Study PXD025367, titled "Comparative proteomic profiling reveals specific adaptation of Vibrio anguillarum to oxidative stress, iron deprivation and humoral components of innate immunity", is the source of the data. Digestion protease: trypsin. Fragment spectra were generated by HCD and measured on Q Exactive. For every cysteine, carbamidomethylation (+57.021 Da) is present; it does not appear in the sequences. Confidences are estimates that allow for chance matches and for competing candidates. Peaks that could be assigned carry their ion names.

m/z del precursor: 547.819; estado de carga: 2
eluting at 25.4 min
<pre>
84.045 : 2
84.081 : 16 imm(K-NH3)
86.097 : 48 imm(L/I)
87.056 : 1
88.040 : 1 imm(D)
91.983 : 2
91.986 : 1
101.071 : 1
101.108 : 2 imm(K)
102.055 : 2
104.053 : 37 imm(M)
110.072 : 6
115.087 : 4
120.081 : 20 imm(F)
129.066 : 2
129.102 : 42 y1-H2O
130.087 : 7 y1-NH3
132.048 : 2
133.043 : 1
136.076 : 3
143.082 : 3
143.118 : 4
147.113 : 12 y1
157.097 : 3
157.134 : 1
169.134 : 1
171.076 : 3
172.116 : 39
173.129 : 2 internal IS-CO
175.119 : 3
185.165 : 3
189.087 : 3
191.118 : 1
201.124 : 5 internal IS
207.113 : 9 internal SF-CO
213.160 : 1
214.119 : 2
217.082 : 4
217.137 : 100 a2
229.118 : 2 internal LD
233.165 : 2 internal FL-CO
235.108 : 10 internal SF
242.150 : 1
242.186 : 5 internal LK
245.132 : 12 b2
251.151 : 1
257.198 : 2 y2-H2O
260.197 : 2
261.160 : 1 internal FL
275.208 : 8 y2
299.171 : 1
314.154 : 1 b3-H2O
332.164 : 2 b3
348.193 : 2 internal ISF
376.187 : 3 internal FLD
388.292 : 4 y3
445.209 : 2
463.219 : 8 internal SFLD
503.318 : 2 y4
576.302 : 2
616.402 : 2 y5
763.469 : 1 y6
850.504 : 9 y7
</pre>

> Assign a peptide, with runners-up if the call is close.
MISFLDLKK (confident, 99%)

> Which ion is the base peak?
m/z 217.137 is due to a2, that is, the first 2 residues (MI), charge 1+, minus CO.

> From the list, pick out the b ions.
b2 and b3.

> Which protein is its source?
DegT/DnrJ/EryC1/StrS family aminotransferase (PL14_07270, A0ABD4QTQ0), residues 1 to 9; number of other genes with the same peptide: 2.